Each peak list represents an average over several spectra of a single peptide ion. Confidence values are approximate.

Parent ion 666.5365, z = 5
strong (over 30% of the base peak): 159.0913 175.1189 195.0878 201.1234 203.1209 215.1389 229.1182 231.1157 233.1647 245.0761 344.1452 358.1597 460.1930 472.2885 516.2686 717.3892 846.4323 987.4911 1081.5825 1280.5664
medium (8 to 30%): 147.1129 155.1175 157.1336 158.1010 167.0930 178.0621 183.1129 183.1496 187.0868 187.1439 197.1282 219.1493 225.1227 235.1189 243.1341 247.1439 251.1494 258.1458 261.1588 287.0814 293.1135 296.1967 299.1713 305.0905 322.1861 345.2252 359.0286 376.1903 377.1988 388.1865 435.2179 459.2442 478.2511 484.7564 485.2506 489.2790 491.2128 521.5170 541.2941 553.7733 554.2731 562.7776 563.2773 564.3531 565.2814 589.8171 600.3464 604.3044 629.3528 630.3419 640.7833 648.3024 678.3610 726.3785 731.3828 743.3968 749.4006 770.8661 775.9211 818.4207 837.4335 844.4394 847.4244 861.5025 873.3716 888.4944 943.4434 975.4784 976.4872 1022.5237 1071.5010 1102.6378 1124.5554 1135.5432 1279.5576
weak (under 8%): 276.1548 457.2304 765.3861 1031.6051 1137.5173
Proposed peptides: {"GHEFLREVLPPQHN(deam)C(cam)LHQLWSALSTTEK": "very high"}
PTMs: deamidation on N14 and carbamidomethylation on C15
Formula: C148H226N42O44S
Calculated monoisotopic mass: 3327.6459 Da
Explained intensity: 21%
Labelled peaks: 195.09 -> b2, 231.12 -> y4-17^2+, 1081.58 -> b9, 159.09 -> Imm-W, 541.29 -> b9^2+, 565.28 -> y5, 484.76 -> b8^2+, 167.09 -> a2, 678.36 -> y6, 1022.52 -> y9, 837.43 -> y14^2+, 485.25 -> b8^2+ iso1, 749.40 -> y7, 818.42 -> y8-18, 377.20 -> y3, 629.35 -> b11-18^2+, 258.15 -> y2-18, 147.11 -> y1, 1124.56 -> y19^2+, 478.25 -> y4, 589.82 -> b10^2+, 435.22 -> b7^2+, 731.38 -> y7-18, 276.15 -> y2

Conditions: The specimen is from Escherichia coli. These are HCD spectra.